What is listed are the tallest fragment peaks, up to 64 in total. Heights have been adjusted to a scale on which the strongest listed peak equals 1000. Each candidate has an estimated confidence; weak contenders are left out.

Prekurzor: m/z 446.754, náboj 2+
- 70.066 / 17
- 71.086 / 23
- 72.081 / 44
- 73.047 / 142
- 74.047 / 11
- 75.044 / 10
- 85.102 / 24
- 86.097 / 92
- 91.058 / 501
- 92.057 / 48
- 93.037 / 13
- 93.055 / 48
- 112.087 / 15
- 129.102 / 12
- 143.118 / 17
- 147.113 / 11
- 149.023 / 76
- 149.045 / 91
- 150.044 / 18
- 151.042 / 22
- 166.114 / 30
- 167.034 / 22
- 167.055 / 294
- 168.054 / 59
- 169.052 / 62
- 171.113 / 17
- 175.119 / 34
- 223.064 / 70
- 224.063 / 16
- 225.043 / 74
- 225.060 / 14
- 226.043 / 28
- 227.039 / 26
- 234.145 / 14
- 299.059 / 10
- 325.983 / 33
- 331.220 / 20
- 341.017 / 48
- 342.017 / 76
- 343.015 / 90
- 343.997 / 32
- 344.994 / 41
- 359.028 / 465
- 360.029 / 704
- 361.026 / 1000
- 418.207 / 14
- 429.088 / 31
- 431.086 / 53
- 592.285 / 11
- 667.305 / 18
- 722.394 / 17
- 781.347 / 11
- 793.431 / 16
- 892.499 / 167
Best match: VAIYDRR, toss-up
Measured neutral mass: 891.493 Da
What each peak is:
y1+ 175.119
y2+ 331.220
y5+ 722.394
y6+ 793.431
b2+ 171.113
y4-NH3+ 592.285
a2+ 143.118
p+ 892.499
V immonium 72.081
L/I immonium 86.097
R-NH3 immonium 112.087

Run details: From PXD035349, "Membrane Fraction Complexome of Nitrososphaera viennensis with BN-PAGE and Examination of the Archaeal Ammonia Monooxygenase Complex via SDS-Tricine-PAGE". The sample originates from Nitrososphaera viennensis EN76. Membrane fractions were isolated by ultracentrifugation, solubilised with DDM and separated by 3-12% BN-PAGE or 15% SDS-Tricine-PAGE. Gel bands were reduced, alkylated and digested with trypsin, chymotrypsin or GluC, then desalted on C18 StageTips. Analysis by nanoLC-MS/MS on a Q Exactive HF-X with HCD. Sample details: strain: EN76; material: membrane fraction; medium: freshwater medium with ammonium chloride and pyruvate; setting: continuous bioreactor culture; extract: n-dodecyl-beta-D-maltoside solubilised membrane proteins, gel bands. The digesting enzyme was trypsin. These are deconvoluted peaks, so an ion of higher charge, the precursor included, can appear at its 1+ m/z.